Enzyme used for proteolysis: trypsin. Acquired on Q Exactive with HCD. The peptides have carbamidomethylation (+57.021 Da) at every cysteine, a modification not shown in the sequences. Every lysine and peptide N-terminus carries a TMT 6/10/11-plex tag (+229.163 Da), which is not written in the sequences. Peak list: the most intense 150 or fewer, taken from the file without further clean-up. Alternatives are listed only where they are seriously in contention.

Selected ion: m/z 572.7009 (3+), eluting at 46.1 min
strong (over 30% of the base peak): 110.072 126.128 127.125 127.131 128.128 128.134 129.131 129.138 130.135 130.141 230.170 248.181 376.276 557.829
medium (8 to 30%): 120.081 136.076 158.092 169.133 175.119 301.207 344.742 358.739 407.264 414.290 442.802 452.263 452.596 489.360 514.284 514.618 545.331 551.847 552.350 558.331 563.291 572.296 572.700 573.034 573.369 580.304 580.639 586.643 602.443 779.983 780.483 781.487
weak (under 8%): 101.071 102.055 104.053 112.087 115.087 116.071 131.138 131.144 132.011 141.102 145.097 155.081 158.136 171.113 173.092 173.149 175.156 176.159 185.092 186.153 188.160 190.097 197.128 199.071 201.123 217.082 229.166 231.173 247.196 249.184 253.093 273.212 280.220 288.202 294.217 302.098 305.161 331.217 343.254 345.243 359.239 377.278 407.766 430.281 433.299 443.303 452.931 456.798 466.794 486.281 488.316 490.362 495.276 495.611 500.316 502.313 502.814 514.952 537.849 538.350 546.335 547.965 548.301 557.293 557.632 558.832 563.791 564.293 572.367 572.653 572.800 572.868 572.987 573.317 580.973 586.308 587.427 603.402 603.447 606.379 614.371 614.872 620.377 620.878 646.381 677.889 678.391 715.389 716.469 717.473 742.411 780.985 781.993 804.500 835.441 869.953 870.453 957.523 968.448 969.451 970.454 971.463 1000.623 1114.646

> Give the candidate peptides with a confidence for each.
KEPVSDILK (confident, 99%)

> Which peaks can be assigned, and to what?
y1 = 376.276; y2 = 489.360; y3 = 602.443; y5 = 804.500; y7 = 1000.623; b1 = 587.427; b1^2+ = 294.217; b2 = 716.469; b2^2+ = 358.739; b3^2+ = 407.264; b4^2+ = 456.798; b5^2+ = 500.316; b6 = 1114.646; b6^2+ = 557.829; b7^2+ = 614.371; precursor^3+ = 572.700; immonium E = 102.055; cleaved tag = 230.170; tag reporter = 126.128; tag reporter = 127.125; tag reporter = 127.131; tag reporter = 128.128; tag reporter = 128.134; tag reporter = 129.131; tag reporter = 129.138; tag reporter = 130.135; tag reporter = 130.141; tag reporter = 131.138; tag reporter = 131.144; cleaved tag M+1 = 231.173; b2^2+ M+1 = 359.239; y1 M+1 = 377.278; b3^2+ M+1 = 407.766; y2 M+1 = 490.362; b6^2+ M+1 = 558.331; b6^2+ M+2 = 558.832; y3 M+1 = 603.447; b7^2+ M+1 = 614.872

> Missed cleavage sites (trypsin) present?
missed=1; after K1.

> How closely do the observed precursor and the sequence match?
The mass error is +0.4 ppm, as the calculated m/z is 572.7007.

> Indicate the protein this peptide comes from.
Ectonucleotide pyrophosphatase/phosphodiesterase family member 1 (ENPP1, P22413), residues 905 to 913.